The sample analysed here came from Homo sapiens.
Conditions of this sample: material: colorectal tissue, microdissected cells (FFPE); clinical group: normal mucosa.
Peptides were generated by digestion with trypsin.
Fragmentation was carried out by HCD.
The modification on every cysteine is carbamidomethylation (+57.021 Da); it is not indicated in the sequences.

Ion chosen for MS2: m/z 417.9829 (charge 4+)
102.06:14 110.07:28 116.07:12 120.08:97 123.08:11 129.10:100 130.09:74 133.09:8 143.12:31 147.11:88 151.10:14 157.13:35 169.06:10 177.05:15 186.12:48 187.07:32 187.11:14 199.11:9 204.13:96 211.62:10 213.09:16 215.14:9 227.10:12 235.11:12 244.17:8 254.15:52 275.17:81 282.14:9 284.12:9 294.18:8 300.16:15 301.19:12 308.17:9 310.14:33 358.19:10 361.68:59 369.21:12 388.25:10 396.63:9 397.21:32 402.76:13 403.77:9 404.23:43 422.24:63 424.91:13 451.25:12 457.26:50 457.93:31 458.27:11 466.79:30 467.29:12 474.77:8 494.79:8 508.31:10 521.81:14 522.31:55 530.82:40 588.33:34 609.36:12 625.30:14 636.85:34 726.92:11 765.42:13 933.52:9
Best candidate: EGIPPDQQRLIFAGK (prob. 99%)
Elemental formula: C75H121N21O22
Explained intensity: 66%
Backbone bonds with an ion: 11 of 14
Precursor neutral mass: 1667.902 Da
Residues the ladder does not order: E1-G2, R9-I11
Fragment matches: 129.10: y1-H2O, 120.08: imm F, 204.13: y2, 147.11: y1, 275.17: y3, 130.09: y1-NH3, 422.24: y4, 457.26: y12+++, 186.12: y2-H2O, 404.23: y4-H2O, 530.82: y9++, 588.33: y10++, 636.85: y11++, 310.14: int PPD, 187.07: b2, 397.21: b4, 466.79: y8++, 213.09: int PD, 300.16: b3, 625.30: int PDQQR, 102.06: a1, 187.11: y2-NH3, 402.76: y7++, 424.91: y11+++, 369.21: a4, 458.27: y8-NH3++, 169.06: b2-H2O, 211.62: y4++, 282.14: b3-H2O